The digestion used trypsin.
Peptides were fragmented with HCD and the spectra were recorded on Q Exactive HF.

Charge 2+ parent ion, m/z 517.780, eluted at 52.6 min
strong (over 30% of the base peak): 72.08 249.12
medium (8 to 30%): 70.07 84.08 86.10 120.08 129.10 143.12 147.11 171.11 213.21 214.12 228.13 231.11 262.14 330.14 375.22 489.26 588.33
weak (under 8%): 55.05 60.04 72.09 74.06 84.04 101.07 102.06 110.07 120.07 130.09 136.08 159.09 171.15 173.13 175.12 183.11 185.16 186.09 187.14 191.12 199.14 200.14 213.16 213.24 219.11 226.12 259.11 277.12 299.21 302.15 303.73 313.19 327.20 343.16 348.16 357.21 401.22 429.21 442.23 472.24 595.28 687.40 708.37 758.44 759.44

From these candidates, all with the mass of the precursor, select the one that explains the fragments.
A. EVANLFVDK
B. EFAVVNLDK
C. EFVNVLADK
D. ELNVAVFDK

B. Ion matches (b and y): 2 for A, 8 for B, 4 for C and 2 for D.

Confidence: 99%
Fragment annotation: immonium V (72.08); a2 (249.12); immonium L/I (86.10); y5 (588.33); immonium F (120.08); int. NL (228.13); y4 (489.26); int. AV-CO (143.12); y1 (147.11); y1-H2O (129.10); int. VN (214.12); b3-H2O (330.14); y3 (375.22); int. AV (171.11); immonium K-NH3 (84.08); b2-H2O (259.11); y7 (758.44); y6 (687.40); immonium E-H2O (84.04); a1 (102.06); y1-NH3 (130.09); int. VNL (327.20); int. VV-CO (171.15); b2 (277.12); int. NL-CO (200.14); int. VV (199.14); int. VNLD (442.23); int. VVN (313.19); b3 (348.16); int. FA (219.11); y4-NH3 (472.24); b4-H2O (429.21); int. FA-CO (191.12); y3-H2O (357.21); int. NLD (343.16)